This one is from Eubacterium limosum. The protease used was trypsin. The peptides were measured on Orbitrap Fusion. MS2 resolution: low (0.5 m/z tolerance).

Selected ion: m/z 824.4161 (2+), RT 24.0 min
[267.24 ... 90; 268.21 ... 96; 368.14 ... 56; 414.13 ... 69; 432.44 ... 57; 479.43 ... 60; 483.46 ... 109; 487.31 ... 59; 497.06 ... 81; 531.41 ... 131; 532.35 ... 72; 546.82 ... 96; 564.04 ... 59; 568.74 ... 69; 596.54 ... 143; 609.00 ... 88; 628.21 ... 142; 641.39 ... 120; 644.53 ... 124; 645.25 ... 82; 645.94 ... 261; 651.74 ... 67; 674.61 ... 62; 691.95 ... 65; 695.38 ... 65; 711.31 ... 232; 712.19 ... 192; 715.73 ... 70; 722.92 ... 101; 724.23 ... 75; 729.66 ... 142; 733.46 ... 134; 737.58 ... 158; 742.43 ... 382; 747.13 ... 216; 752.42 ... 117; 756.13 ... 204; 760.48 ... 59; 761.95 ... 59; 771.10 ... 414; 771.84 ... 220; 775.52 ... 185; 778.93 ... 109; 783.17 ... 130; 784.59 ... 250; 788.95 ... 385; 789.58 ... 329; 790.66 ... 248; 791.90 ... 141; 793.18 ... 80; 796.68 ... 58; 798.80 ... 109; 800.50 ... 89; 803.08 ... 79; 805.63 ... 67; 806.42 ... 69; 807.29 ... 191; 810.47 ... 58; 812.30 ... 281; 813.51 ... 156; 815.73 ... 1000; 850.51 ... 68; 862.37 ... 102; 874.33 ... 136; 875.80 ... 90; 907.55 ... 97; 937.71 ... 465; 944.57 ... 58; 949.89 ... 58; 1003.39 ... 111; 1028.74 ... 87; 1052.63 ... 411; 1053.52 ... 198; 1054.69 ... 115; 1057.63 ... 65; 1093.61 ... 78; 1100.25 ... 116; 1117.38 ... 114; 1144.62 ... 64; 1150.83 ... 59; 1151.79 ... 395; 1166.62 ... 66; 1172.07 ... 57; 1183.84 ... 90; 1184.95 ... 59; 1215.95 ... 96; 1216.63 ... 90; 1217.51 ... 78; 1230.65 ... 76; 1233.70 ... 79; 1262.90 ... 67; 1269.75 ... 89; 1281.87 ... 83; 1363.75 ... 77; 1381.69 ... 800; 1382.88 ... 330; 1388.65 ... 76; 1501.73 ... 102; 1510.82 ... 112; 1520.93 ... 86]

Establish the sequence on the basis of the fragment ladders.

A precursor at m/z 824.4161 with charge 2+ means a neutral mass of 1646.818 Da.

y series, C-terminal residue first, counted from water plus a proton (19.018):
y 432.44: +413.42 = a stretch that the mass alone does not identify
y 531.41: +98.97 = V
y 937.71: +406.30 = a stretch that the mass alone does not identify
y 1052.63: +114.92 = D
y 1151.79: +99.16 = V
y 1381.69: +229.90 = possibly D + D, or E + T, or M + V
y 1510.82: +129.13 = E
How far from the last y ion to MH+? 137.00 = H

b ladder (N-terminus first), start = proton (1.007):
b2 267.24: +266.23 = possibly E + H
b3 368.14: +100.90 = T
b4 497.06: +128.92 = E
b5 596.54: +99.48 = V
b6 711.31: +114.77 = D
b7 874.33: +163.02 = Y
b9 1117.38: +243.05 = possibly D + K/Q, or E + N, or G + W, or R + S
b10 1216.63: +99.25 = V
b12 1388.65: +172.02 = possibly A + T, or D + G
b13 1501.73: +113.08 = L/I
Spacing between the final b ion and MH+ minus water: 128.08 = K/Q

Result: HETEVDY[gap 243.05]V[gap 172.02]L(K/Q), incomplete where a mass is shown. Read L as L or I.

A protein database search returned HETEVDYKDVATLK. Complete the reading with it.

243.05 = KD (calculated 243.122)
172.02 = AT (calculated 172.085)
Calculated mass 1646.815 Da; observed 1646.818 Da.

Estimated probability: 0.99
Explained peaks:
* 267.24 = b2
* 368.14 = b3
* 432.44 = y4
* 479.43 = b4-18
* 497.06 = b4
* 531.41 = y5
* 596.54 = b5
* 609.00 = b10^2
* 644.53 = b11^2
* 711.31 = b6
* 756.13 = y13^2
* 815.73 = prec-18^2
* 874.33 = b7
* 937.71 = y8
* 1052.63 = y9
* 1053.52 = y9 M+1
* 1117.38 = b9
* 1151.79 = y10
* 1216.63 = b10
* 1217.51 = b10 M+1
* 1269.75 = b11-18
* 1363.75 = y12-18
* 1381.69 = y12
* 1382.88 = y12 M+1
* 1388.65 = b12
* 1501.73 = b13
* 1510.82 = y13